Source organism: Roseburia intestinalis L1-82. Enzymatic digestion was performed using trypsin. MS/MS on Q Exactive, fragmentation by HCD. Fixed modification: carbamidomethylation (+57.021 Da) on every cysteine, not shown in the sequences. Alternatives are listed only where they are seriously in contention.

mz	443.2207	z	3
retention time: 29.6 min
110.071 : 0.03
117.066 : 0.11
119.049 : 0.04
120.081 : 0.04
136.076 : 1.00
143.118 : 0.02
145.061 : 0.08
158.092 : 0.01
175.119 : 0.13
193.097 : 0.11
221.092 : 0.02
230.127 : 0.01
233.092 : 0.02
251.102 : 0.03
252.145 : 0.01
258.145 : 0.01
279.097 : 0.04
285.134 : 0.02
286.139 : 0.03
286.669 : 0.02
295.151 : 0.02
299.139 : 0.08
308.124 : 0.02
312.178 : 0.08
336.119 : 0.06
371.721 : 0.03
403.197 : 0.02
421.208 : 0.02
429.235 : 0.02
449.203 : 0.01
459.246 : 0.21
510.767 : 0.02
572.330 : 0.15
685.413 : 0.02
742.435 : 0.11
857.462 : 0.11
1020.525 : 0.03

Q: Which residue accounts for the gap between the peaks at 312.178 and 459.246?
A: The gap amounts to 147.068; the matching residue is phenylalanine (F) at residue mass 147.068.

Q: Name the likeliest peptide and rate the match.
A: {"SGYYDGLIFHR": "99%"}

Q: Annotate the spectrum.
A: {"110.071": "immonium H", "117.066": "a2", "120.081": "immonium F", "136.076": "immonium Y", "145.061": "b2", "158.092": "y1-NH3", "175.119": "y1", "193.097": "internal GY-CO", "221.092": "internal GY", "230.127": "y3++", "251.102": "internal YD-CO", "279.097": "internal YD", "285.134": "internal FH", "286.139": "internal DGL", "286.669": "y4++", "295.151": "y2-NH3", "308.124": "b3", "312.178": "y2", "336.119": "internal YDG", "371.721": "y6++", "429.235": "y7++", "449.203": "internal YDGL", "459.246": "y3", "510.767": "y8++", "572.330": "y4", "685.413": "y5", "742.435": "y6", "857.462": "y7", "1020.525": "y8"}

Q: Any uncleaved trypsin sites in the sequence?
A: Missed sites: 0.